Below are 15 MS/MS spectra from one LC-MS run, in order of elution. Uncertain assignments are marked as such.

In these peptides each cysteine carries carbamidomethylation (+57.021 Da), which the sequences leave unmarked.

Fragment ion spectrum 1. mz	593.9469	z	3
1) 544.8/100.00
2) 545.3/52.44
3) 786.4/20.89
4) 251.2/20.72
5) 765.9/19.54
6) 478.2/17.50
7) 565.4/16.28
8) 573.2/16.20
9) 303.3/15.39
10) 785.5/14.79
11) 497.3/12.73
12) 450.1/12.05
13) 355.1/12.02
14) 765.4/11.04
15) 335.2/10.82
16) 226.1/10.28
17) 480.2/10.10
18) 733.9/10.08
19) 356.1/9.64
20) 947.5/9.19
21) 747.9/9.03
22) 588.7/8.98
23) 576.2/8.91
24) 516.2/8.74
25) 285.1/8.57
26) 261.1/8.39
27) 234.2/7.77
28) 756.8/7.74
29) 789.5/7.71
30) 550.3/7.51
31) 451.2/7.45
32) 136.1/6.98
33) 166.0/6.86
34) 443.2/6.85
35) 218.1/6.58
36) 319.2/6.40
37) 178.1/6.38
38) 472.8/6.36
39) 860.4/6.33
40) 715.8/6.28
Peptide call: LHPQGHSYM[+15.9949]SEPPQR 90%
Mods: oxidation on M9
Cleavages seen: 4 of 14
Assigned peaks: 136.1 immonium Y, 251.2 b2, 285.1 y2-18, 303.3 y2, 480.2 y4-17, 497.3 y4, 516.2 b5-17, 765.4 y13^2+, 860.4 y7

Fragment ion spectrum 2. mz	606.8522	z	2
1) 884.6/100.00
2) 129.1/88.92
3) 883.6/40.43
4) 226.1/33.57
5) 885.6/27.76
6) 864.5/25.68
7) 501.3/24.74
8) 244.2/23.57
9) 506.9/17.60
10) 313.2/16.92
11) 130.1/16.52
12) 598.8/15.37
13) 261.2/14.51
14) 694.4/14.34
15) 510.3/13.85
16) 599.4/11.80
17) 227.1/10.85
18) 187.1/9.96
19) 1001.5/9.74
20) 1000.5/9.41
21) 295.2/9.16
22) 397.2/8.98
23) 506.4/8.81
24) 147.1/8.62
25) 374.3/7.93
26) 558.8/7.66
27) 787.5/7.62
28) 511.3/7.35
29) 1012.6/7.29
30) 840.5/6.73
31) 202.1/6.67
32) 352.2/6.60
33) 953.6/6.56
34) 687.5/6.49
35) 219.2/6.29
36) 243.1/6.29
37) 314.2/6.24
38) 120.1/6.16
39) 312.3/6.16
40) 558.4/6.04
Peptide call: SNKPVEALLNK 99%
Mods: none
Cleavages seen: 7 of 10
Assigned peaks: 129.1 y1-18, 147.1 y1, 202.1 b2, 243.1 y2-18, 244.2 y2-17, 261.2 y2, 312.3 b3-18, 313.2 b3-17, 374.3 y3, 506.4 y9^2+, 558.4 y5, 687.5 y6, 883.6 y8

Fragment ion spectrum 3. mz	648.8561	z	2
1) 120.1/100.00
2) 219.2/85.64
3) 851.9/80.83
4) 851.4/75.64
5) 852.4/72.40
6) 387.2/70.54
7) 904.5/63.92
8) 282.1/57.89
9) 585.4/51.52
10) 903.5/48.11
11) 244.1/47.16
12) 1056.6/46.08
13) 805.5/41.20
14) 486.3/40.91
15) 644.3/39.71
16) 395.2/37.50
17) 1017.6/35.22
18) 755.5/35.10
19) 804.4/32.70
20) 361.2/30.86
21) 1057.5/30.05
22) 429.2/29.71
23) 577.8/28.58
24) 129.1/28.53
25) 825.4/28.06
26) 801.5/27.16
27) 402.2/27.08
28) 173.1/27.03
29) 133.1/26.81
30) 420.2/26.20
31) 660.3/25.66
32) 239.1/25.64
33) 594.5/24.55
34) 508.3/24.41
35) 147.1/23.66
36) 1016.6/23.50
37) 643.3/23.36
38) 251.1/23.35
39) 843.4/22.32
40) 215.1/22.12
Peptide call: SGHIVNLSSVAGR 90%
Mods: none
Cleavages seen: 4 of 12
Assigned peaks: 215.1 y2-17, 282.1 b3, 361.2 b7^2+, 395.2 b4, 402.2 y4, 508.3 y10^2+

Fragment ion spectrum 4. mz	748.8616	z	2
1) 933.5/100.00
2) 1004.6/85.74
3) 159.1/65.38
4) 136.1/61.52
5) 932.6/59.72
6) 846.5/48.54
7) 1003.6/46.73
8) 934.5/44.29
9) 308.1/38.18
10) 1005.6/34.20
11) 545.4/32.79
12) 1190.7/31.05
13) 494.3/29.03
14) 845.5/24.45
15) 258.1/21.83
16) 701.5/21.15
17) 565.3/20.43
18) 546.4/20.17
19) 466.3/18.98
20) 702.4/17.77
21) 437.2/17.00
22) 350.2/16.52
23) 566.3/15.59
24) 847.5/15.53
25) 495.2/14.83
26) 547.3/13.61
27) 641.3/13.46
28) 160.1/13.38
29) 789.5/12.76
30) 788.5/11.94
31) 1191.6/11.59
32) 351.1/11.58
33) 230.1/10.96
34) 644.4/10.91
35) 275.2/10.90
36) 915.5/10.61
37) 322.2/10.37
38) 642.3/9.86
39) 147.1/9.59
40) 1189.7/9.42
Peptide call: SGYWASGSGVGNVQK 99%
Mods: none
Cleavages seen: 10 of 14
Assigned peaks: 136.1 immonium Y, 147.1 y1, 159.1 immonium W, 258.1 y2-17, 275.2 y2, 308.1 b3, 466.3 a4, 494.3 b4, 545.4 y5, 565.3 b5, 644.4 y6, 701.5 y7, 788.5 y8, 845.5 y9, 915.5 y10-17, 932.6 y10, 1003.6 y11, 1189.7 y12

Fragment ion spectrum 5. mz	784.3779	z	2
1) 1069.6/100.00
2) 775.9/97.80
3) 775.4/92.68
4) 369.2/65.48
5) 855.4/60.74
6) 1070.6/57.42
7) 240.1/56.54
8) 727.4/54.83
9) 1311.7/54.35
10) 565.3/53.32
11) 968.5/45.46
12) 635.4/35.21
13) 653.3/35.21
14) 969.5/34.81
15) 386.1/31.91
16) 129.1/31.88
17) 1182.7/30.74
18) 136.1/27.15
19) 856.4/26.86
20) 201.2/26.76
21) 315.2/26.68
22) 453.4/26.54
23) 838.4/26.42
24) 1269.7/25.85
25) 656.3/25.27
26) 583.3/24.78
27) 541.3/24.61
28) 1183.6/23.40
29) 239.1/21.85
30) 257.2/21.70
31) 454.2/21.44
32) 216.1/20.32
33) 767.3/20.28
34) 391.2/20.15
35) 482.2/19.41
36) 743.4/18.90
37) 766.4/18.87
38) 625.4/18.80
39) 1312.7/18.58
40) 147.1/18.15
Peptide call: QQEITIQADCAYK 99%
Mods: only the fixed ones
Cleavages seen: 9 of 12
Assigned peaks: 129.1 y1-18, 136.1 immonium Y, 147.1 y1, 239.1 b2-18, 240.1 b2-17, 257.2 b2, 369.2 b3-17, 386.1 b3, 482.2 b4-17, 541.3 y4, 583.3 b5-17, 656.3 y5, 727.4 y6, 775.4 p-18^2+, 838.4 y7-17, 855.4 y7, 856.4 y7 13C, 968.5 y8, 969.5 y8 13C, 1069.6 y9, 1070.6 y9 13C, 1182.7 y10, 1183.6 y10 13C, 1311.7 y11, 1312.7 y11 13C

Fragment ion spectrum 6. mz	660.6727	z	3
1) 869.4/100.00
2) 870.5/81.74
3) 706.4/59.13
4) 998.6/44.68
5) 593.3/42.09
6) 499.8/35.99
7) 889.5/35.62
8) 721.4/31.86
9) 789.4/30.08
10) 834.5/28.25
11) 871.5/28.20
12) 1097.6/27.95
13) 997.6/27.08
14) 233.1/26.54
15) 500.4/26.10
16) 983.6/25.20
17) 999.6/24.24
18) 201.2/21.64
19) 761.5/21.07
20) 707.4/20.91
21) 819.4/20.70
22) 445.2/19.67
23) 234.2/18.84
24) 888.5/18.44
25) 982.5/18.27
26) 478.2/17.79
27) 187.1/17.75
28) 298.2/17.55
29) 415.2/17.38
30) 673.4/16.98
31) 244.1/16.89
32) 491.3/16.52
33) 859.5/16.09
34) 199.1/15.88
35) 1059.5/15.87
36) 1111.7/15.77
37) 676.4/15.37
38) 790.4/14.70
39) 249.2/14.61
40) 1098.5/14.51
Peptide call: KKPVTPTMDIYLDDESK 90%
Mods: none
Cleavages seen: 7 of 16
Assigned peaks: 234.2 y2, 478.2 y4, 499.8 b9^2+, 593.3 y5, 706.4 y6, 707.4 y6 13C, 869.4 y7, 982.5 y8, 998.6 b9, 999.6 b9 13C, 1097.6 y9, 1098.5 y9 13C, 1111.7 b10

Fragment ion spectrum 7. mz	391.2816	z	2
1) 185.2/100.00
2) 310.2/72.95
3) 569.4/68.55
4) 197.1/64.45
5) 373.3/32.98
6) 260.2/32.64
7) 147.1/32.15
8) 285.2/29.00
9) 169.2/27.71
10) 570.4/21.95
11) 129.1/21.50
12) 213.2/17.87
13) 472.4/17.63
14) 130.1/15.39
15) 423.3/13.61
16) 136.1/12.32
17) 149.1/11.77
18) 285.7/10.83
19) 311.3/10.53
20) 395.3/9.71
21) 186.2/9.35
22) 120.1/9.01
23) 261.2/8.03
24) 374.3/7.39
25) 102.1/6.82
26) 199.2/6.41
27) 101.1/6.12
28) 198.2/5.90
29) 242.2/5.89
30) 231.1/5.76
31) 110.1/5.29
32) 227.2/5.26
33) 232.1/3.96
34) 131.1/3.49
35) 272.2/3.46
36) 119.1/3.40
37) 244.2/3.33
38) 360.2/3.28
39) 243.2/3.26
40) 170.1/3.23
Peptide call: VLPVILK 99%
Mods: none
Cleavages seen: 5 of 6
Assigned peaks: 129.1 y1-18, 147.1 y1, 185.2 a2, 213.2 b2, 242.2 y2-18, 260.2 y2, 285.2 y5^2+, 310.2 b3, 373.3 y3, 374.3 y3 13C, 472.4 y4, 569.4 y5, 570.4 y5 13C

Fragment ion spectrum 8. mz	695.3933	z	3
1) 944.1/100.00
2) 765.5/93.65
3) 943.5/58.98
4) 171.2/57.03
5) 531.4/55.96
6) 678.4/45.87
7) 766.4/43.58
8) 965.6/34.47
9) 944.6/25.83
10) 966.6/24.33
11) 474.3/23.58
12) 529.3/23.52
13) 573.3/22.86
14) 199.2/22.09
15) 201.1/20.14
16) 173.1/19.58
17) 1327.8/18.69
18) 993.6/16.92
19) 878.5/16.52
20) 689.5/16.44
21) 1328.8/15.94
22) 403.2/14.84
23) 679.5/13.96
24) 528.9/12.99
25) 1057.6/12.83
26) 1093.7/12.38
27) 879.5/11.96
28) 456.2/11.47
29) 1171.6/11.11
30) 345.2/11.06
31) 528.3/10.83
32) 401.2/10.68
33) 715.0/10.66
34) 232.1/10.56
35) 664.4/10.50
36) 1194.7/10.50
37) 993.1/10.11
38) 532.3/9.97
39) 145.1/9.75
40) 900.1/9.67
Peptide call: VVSGSLLTPIKDEASNVNLK 90%
Mods: none
Cleavages seen: 5 of 19
Assigned peaks: 171.2 a2, 199.2 b2, 456.2 y4-17, 664.4 y12^2+, 689.5 p-18^3+, 715.0 y13^2+, 900.1 y17^2+, 943.5 y18^2+, 993.1 y19^2+, 1327.8 y12, 1328.8 y12 13C

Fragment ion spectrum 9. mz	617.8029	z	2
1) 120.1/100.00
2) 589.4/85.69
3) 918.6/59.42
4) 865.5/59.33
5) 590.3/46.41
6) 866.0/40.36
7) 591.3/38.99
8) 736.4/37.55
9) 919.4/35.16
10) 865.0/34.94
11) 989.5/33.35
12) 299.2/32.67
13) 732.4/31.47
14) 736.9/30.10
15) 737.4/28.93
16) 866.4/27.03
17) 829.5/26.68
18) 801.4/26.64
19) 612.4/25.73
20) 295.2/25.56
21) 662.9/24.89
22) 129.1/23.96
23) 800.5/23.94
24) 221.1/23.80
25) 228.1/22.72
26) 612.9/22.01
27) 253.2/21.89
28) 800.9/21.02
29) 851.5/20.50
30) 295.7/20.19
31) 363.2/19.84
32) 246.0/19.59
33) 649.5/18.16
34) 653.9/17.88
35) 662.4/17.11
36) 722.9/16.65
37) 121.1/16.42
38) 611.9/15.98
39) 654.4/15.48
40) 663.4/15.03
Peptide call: SGTAWDDLLEK 90%
Mods: none
Cleavages seen: 3 of 10
Assigned peaks: 129.1 y1-18, 228.1 b3-18, 246.0 b3, 299.2 b4-18, 732.4 y6, 918.6 y7, 919.4 y7 13C, 989.5 y8

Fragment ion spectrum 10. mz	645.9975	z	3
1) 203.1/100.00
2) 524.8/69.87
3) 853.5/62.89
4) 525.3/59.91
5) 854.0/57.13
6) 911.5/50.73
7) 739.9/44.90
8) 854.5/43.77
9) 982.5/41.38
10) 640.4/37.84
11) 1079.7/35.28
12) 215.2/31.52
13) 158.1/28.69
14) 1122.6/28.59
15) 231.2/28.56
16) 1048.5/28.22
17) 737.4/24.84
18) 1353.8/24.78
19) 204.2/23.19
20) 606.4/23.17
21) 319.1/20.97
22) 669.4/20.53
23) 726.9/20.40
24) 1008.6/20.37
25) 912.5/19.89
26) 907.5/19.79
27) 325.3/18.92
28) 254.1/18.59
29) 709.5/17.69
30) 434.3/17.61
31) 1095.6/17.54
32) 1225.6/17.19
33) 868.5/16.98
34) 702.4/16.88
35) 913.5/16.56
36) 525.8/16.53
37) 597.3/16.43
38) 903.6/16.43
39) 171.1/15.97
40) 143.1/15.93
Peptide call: MVGPVVEELASDYDGKVK 90%
Mods: none
Cleavages seen: 7 of 17
Assigned peaks: 203.1 a2, 231.2 b2, 640.4 p-18^3+, 709.5 y6, 726.9 y13^2+, 853.5 y16^2+, 911.5 y8, 912.5 y8 13C, 982.5 y9, 1095.6 y10, 1353.8 y12

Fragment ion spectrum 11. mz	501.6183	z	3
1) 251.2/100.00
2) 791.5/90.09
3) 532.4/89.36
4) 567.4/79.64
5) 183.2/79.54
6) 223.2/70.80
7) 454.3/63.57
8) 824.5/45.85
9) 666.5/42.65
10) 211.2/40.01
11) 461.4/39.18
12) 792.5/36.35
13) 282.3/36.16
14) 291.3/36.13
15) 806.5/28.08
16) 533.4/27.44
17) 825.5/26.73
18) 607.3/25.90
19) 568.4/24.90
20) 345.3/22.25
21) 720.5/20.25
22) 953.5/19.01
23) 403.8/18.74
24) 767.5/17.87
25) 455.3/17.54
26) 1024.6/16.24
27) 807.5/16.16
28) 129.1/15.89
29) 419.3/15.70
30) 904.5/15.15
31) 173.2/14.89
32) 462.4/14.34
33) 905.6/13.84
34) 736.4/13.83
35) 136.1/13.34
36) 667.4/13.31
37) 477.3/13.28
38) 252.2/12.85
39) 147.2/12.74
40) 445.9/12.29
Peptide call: HIPLAFGTVLYGSK 99%
Mods: none
Cleavages seen: 10 of 13
Assigned peaks: 129.1 y1-18, 136.1 immonium Y, 147.2 y1, 223.2 a2, 251.2 b2, 291.3 y3, 403.8 y8-18^2+, 419.3 b8^2+, 454.3 y4, 455.3 y4 13C, 461.4 b4, 462.4 b4 13C, 477.3 y9-18^2+, 532.4 b5, 533.4 b5 13C, 567.4 y5, 568.4 y5 13C, 607.3 b11^2+, 666.5 y6, 667.4 y6 13C, 736.4 b7, 767.5 y7, 806.5 y8-18, 807.5 y8-18 13C, 824.5 y8, 825.5 y8 13C, 953.5 y9-18, 1024.6 y10-18

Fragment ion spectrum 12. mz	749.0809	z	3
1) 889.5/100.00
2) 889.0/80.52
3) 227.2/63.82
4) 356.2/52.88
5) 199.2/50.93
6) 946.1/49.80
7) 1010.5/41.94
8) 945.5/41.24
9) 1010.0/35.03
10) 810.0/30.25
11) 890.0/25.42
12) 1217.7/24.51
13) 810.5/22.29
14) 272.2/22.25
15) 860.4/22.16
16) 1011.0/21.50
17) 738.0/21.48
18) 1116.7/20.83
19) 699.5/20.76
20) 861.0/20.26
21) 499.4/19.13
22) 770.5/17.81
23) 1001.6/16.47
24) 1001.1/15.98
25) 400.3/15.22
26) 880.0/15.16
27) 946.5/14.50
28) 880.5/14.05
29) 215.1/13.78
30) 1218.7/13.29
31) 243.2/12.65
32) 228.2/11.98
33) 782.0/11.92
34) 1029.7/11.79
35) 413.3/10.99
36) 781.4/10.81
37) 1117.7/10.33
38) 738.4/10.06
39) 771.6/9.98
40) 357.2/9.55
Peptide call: ILEIGTGSGSLTSCVASIVKPR 99%
Mods: only the fixed ones
Cleavages seen: 15 of 21
Assigned peaks: 199.2 a2, 227.2 b2, 272.2 y2, 356.2 b3, 357.2 b3 13C, 400.3 y3, 499.4 y4, 699.5 y6, 738.0 y14^2+, 770.5 y7, 781.4 y15^2+, 810.0 y16^2+, 860.4 y17^2+, 880.0 y18-18^2+, 889.0 y18^2+, 945.5 y19^2+, 1001.1 y20-18^2+, 1010.0 y20^2+, 1029.7 y9, 1116.7 y10, 1117.7 y10 13C, 1217.7 y11, 1218.7 y11 13C

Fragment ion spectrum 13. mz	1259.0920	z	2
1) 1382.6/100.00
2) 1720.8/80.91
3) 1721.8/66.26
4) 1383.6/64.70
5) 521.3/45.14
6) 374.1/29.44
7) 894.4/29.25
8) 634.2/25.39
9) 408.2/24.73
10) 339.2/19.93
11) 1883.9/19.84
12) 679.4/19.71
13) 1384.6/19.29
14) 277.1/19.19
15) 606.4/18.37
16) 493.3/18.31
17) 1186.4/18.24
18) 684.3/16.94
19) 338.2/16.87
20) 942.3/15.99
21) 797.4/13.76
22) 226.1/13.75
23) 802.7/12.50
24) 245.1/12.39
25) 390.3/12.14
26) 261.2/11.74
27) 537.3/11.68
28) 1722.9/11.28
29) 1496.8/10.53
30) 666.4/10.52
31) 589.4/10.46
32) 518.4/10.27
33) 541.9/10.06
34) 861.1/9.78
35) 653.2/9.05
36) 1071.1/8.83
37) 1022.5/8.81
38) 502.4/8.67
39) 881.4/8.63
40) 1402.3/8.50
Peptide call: IMEFIYPQIPEFDSQPEDYR 99%
Mods: none
Cleavages seen: 9 of 19
Assigned peaks: 245.1 b2, 338.2 y2, 374.1 b3, 493.3 a4, 521.3 b4, 606.4 a5, 634.2 b5 or y10-18^2+, 679.4 y5, 797.4 b6, 861.1 y14^2+, 894.4 y7 or b7, 1022.5 b8, 1382.6 y11, 1383.6 y11 13C, 1720.8 y14, 1721.8 y14 13C, 1883.9 y15

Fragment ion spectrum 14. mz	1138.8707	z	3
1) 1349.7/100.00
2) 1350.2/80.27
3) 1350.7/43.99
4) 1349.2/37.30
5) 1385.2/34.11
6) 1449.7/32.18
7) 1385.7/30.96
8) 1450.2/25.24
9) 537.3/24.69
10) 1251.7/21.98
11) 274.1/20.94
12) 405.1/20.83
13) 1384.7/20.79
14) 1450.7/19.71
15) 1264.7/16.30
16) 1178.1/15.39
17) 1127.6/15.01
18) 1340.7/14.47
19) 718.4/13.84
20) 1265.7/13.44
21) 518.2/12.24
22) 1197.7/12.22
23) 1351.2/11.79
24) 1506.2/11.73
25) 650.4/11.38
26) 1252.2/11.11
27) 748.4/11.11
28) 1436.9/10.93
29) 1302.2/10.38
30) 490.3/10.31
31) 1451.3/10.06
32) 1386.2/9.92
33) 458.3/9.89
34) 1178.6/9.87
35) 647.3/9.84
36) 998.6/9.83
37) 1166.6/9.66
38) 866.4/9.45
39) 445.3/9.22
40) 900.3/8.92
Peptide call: SGEMIEAPVFTEGMISEASAIHESYPEYLAR 90%
Mods: none
Cleavages seen: 9 of 30
Assigned peaks: 274.1 b3, 405.1 b4, 490.3 a5, 518.2 b5, 647.3 b6, 718.4 b7, 748.4 y6, 998.6 y8, 1127.6 y9, 1264.7 y10, 1265.7 y10 13C, 1349.2 y24^2+, 1384.7 y25^2+, 1506.2 y27^2+

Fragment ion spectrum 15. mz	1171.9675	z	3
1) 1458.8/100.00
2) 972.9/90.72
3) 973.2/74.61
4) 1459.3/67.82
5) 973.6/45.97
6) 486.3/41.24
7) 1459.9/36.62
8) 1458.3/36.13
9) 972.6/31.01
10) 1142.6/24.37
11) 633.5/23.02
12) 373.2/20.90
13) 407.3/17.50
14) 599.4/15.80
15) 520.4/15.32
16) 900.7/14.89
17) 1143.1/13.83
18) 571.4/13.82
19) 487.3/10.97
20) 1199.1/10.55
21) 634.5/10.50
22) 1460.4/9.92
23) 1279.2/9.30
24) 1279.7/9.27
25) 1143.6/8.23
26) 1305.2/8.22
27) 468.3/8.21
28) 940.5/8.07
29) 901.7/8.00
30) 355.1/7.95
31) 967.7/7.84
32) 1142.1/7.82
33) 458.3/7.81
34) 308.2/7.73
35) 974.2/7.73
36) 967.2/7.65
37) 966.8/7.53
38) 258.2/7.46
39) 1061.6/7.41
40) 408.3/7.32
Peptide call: IIDSGIPPIVILPGIPEVTQHASIITGYNNDEK 60%
Assigned peaks: 258.2 y2-18, 373.2 y3-18, 458.3 a5, 468.3 b5-18, 486.3 b5, 487.3 b5 13C, 571.4 a6, 599.4 b6, 940.5 y8, 972.9 y27^3+, 1142.1 y21^2+, 1199.1 y22^2+, 1279.2 b25-17^2+ or b25-18^2+, 1458.3 y27^2+

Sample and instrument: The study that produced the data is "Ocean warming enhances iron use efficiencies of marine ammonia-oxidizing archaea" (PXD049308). Source species: Nitrosopumilus maritimus SCM1. Conditions of this sample: strain: SCM1; material: whole cells; medium: trace metal clean medium with 1 mM ammonia. Digestion enzyme: trypsin. The experiment used Orbitrap Fusion as its mass spectrometer. MS2 resolution: low (0.5 m/z tolerance).